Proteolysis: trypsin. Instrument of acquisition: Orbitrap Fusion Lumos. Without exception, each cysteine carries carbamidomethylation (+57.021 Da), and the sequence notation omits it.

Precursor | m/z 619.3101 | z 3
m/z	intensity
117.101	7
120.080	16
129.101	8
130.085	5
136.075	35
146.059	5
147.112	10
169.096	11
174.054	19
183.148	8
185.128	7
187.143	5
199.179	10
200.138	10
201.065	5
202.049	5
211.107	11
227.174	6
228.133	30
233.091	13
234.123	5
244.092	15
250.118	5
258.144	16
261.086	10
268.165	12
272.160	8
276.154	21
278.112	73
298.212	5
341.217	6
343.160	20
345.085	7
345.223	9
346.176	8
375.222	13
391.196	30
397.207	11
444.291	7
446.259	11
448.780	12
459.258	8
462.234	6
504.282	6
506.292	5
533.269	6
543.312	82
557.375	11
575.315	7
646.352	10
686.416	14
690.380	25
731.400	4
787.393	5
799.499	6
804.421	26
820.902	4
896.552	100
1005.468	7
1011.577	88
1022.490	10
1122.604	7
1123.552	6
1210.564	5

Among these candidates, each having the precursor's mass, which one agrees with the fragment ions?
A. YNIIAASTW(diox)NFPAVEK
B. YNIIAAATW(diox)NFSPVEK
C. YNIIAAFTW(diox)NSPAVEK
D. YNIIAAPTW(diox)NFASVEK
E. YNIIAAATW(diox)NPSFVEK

YNIIAASTW(diox)NFPAVEK, candidate A. Matched b and y ions by option: 15 for A, 9 for B, 12 for C, 9 for D and 9 for E.

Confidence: very likely, 90%
Peak labels: y1 (147.11); y2 (276.15); y3 (375.22); y4 (446.26); y5 (543.31); y5^2 (272.16); y6 (690.38); y7 (804.42); y8 (1022.49); y10 (1210.56); b2 (278.11); b3 (391.20); b4 (504.28); b5 (575.32); b6 (646.35); y1-H2O (129.10); y1-NH3 (130.09); y2-H2O (258.14); y7-NH3 (787.39); y8-NH3 (1005.47); b2-NH3 (261.09); a2 (250.12); internal PA (169.10); internal IA (185.13); internal II-CO (199.18); internal NI-CO (200.14); internal II (227.17); internal NI (228.13); internal PAV (268.17); internal IIA (298.21); internal NII (341.22); internal PAVE (397.21); imm F (120.08); imm Y (136.08)